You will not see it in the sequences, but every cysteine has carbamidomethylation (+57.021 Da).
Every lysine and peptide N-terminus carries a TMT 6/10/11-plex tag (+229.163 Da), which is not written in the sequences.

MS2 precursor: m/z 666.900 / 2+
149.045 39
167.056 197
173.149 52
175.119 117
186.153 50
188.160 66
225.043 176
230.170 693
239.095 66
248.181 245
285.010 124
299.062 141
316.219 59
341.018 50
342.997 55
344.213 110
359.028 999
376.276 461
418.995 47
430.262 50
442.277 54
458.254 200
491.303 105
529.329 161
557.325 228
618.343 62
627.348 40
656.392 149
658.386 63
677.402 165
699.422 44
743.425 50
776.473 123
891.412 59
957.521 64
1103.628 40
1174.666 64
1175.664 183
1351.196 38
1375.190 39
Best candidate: NNVVSVN[Deamidated]K (0.99)
Monoisotopic mass: 1331.7815 Da; Matched intensity: 47%; Cleavages seen: 7 of 7; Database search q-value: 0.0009; Taxon: Homo sapiens; Stretches of unproven order: none
Ions assigned:
y1 +K 376.276
y2 +N[Deamidated] 491.303
y4 +SV 677.402
y5 +V 776.473
b1 +N 344.213
b2 +N 458.254
b3 +V 557.325
b4 +V 656.392
b5 +S 743.425
b7 +VN[Deamidated] 957.521
a1 316.219
a2 430.262
a3 529.329
precursor-NH3 2+ 658.386
tag ion 230.170

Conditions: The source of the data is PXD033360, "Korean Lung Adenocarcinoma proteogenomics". The biological source of the sample is Homo sapiens. Proteolytic enzyme: trypsin. Which instrument and fragmentation? Q Exactive and HCD.